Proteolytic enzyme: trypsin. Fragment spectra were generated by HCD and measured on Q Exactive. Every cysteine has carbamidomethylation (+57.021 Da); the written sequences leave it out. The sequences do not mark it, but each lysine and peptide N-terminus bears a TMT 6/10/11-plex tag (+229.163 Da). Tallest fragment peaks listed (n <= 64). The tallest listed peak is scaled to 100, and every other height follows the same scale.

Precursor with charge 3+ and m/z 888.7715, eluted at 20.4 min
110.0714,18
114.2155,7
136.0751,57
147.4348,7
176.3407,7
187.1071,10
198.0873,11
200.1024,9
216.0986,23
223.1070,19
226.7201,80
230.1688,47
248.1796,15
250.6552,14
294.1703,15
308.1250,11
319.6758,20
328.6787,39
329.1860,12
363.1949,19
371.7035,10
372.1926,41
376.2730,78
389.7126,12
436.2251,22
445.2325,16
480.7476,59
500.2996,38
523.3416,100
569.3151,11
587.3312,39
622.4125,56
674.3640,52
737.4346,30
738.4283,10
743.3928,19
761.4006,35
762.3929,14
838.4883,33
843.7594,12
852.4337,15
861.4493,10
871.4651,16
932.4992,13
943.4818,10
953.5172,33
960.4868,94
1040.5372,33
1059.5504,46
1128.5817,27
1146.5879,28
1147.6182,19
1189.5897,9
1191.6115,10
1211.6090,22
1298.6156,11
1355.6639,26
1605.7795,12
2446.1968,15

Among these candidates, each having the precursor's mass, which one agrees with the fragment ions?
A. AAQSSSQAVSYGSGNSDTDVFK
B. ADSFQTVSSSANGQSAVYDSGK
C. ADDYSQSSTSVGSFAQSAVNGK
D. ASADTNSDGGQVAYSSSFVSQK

AAQSSSQAVSYGSGNSDTDVFK, choice A. Matched b and y fragment ions: 18 for A, 1 for B, 2 for C and 1 for D.

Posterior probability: 99%
What each peak is:
y1+ +K	376.2730
y2+ +F	523.3416
y3+ +V	622.4125
y4+ +D	737.4346
y5+ +T	838.4883
y6+ +D	953.5172
y7+ +S	1040.5372
y9+ +GN	1211.6090
y10+ +S	1298.6156
y11+ +G	1355.6639
y13+ +SY	1605.7795
b3+ +AAQ	500.2996
b4+ +S	587.3312
b5+ +S	674.3640
b6+ +S	761.4006
b8+ +QA	960.4868
b9+ +V	1059.5504
b10+ +S	1146.5879
b4-H2O+	569.3151
b6-H2O+	743.3928
b8-NH3+	943.4818
b10-H2O+	1128.5817
a8+	932.4992
int(VS)	187.1071
int(QS-H2O)	198.0873
int(AQ)	200.1024
int(QS)	216.0986
int(SYG)	308.1250
imm Y	136.0751
cleaved tag	230.1688
y4+ 13C	738.4283
b6+ 13C	762.3929